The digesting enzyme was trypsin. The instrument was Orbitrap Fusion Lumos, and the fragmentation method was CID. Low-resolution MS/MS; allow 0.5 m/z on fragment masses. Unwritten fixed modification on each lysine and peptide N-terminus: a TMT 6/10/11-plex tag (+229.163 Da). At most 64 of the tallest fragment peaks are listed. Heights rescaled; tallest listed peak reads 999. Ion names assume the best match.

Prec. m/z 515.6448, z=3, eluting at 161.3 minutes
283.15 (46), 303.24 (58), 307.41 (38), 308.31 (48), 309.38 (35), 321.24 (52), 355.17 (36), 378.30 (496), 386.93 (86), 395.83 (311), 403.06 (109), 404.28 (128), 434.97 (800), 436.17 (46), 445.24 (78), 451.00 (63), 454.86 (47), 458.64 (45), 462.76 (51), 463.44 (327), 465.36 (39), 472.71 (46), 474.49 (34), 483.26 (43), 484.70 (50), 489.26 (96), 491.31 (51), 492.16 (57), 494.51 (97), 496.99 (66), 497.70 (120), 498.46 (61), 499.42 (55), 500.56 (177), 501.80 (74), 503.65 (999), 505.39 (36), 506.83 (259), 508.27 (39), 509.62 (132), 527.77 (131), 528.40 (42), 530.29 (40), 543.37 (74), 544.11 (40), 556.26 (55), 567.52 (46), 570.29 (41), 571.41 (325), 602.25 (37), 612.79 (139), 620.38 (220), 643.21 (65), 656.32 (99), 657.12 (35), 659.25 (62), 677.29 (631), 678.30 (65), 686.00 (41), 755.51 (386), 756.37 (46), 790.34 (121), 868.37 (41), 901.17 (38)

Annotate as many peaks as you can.
y3 +TQR 404.28; y4 +S 491.31; y5 +E 620.38; y6 +G 677.29; y7 +I 790.34; y7++ 395.83; y8++ +V 445.24; b3 +TLV 543.37; b4 +L 656.32; b5 +V 755.51; b5++ 378.30; b6++ +I 434.97; b7++ +G 463.44; b8++ +E 527.77; b9++ +S 571.41; y5-H2O 602.25; y7-H2O++ 386.93; b10-H2O++ 612.79; p-H2O+++ 509.62; b4 isotope 657.12; y6 isotope 678.30; b5 isotope 756.37

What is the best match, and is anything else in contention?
{"TLVLVIGESTQR": 0.99}

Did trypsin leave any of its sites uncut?
No.